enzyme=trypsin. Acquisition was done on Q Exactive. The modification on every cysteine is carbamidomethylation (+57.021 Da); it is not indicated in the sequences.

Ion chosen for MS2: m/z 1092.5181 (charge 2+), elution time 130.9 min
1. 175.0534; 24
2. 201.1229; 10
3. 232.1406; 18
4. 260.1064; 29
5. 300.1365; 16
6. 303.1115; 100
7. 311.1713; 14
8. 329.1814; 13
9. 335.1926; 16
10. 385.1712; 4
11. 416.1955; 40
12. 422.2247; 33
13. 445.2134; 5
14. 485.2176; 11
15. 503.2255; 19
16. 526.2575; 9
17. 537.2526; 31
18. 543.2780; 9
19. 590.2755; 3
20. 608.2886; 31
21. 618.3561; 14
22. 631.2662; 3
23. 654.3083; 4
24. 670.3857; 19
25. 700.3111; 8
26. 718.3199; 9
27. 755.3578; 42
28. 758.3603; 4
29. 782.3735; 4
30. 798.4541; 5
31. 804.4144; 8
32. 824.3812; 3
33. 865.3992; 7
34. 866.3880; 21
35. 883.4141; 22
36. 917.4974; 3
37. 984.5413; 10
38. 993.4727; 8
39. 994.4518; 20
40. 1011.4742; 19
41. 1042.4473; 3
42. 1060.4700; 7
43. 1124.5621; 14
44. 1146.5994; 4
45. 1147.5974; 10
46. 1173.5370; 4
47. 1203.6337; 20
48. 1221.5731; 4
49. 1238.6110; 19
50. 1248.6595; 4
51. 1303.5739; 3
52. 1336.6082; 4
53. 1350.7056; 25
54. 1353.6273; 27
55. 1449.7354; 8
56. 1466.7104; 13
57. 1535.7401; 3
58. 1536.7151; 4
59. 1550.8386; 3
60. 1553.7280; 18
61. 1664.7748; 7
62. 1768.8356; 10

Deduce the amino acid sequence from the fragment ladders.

A precursor at m/z 1092.5181 with charge 2+ means a neutral mass of 2183.022 Da.

Reading from the C-terminal end, the y series starts at water plus a proton (19.018):
y ion 335.1926: +316.1748 = a gap (residues unknown)
y ion 422.2247: +87.0321 = S
y ion 537.2526: +115.0279 = D
y ion 608.2886: +71.0360 = A
y ion 755.3578: +147.0692 = F
y ion 883.4141: +128.0563 = Q
y ion 1011.4742: +128.0601 = Q
y ion 1124.5621: +113.0879 = L/I
y ion 1238.6110: +114.0489 = N
y ion 1353.6273: +115.0163 = D
y ion 1466.7104: +113.0831 = L/I
y ion 1768.8356: +302.1252 = a gap (residues unknown)
What remains between the final y ion and the whole peptide (MH+)? 415.19 = a gap (residues unknown)

b ladder (N-terminus first), start = proton (1.007):
b ion 175.0534: +174.0461 = perhaps S + S
b ion 303.1115: +128.0581 = Q
b ion 416.1955: +113.0840 = L/I
b ion 503.2255: +87.0300 = S
b ion 718.3199: +215.0944 = a gap that may be N + T, or Q + S (this step gives no order)
b ion 1060.4700: +342.1501 = a gap (residues unknown)

Putting the steps together: <174.0461>QLS<215.0944>LDNLQQFADS<316.1748>. This is not a full sequence. L = Leu or Ile.

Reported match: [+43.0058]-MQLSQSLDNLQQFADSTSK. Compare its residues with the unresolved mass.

The gap of 174.0461 is [+43.0058]-M, calculated 174.046.
The gap of 215.0944 is QS, calculated 215.091.
The gap of 316.1748 is TSK, calculated 316.175.
Peptide mass: 2183.016 Da (calculated).

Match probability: 0.90
Fragment assignments:
175.0534 → b1
201.1229 → internal LS
303.1115 → b2
311.1713 → internal QLS-18
329.1814 → internal QLS
335.1926 → y3
416.1955 → b3
422.2247 → y4
485.2176 → b4-18
503.2255 → b4
537.2526 → y5
590.2755 → y6-18
608.2886 → y6
700.3111 → b6-18
718.3199 → b6
755.3578 → y7
865.3992 → y8-18
866.3880 → y8-17
883.4141 → y8
993.4727 → y9-18
994.4518 → y9-17
1011.4742 → y9
1060.4700 → b9
1124.5621 → y10
1221.5731 → y11-17
1238.6110 → y11
1336.6082 → y12-17
1353.6273 → y12
1466.7104 → y13
1535.7401 → y14-18
1536.7151 → y14-17
1664.7748 → y15-17
1768.8356 → y16